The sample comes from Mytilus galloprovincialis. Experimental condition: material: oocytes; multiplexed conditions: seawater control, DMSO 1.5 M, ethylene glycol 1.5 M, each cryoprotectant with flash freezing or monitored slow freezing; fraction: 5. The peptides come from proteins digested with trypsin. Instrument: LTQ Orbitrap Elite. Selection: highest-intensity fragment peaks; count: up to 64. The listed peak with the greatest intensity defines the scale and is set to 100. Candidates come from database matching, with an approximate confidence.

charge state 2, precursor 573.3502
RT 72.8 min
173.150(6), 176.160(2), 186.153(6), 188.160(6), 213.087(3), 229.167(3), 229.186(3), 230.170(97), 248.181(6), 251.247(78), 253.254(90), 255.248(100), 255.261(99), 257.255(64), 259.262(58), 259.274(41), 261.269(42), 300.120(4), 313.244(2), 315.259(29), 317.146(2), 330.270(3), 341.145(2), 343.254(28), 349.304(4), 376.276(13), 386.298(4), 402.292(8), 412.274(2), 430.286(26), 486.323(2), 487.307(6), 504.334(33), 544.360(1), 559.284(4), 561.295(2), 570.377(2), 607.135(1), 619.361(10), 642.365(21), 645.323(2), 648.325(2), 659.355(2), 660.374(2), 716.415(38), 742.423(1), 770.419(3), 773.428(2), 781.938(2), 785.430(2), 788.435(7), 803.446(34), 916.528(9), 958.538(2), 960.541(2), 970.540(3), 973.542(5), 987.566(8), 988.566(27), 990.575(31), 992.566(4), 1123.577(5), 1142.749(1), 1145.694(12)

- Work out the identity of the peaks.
  230.170: whole tag, 300.120: int SPD, 315.259: a1+, 341.145: int PDGA, 343.254: b1+, 376.276: y1+, 402.292: a2+, 412.274: b2-H2O+, 430.286: b2+, 486.323: y3-H2O+, 487.307: y3-NH3+, 504.334: y3+, 619.361: y4+, 642.365: b4+, 716.415: y5+, 770.419: b6+, 785.430: y6-H2O+, 803.446: y6+, 1145.694: p+

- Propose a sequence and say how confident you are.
  (+229.16)-ISPDGAK(+229.16) (near certain, 98%)

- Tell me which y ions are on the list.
  y1, y3, y4, y5 and y6.